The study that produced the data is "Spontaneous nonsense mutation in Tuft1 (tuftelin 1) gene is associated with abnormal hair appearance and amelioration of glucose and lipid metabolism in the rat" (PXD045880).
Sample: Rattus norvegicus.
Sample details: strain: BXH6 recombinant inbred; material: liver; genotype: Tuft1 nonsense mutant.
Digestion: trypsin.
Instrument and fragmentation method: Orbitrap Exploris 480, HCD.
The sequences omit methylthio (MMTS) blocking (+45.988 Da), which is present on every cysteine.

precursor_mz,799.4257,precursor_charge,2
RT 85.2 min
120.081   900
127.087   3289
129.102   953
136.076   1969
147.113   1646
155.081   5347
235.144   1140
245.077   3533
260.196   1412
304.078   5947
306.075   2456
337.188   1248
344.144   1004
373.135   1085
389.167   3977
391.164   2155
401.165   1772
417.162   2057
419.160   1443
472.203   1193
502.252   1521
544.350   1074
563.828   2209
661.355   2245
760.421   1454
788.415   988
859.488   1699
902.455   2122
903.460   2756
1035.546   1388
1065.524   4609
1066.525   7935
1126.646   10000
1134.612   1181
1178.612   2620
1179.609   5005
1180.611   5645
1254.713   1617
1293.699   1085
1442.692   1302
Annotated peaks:
* 147.11 = y1
* 661.36 = y7
* 760.42 = y8
* 859.49 = y9
* 1126.65 = y12
* 563.83 = y12 2+
* 1254.71 = y14
* 245.08 = b2
* 344.14 = b3
* 401.17 = b4
* 472.20 = b5
* 1180.61 = b13
* 129.10 = y1-H2O
Top hit: DEVGAPGIVVGVSVDGK (confident)
Mods: none
Calculated monoisotopic mass: 1596.8359 Da
Bonds covered: 9 of 16
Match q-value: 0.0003
Organism: Rattus norvegicus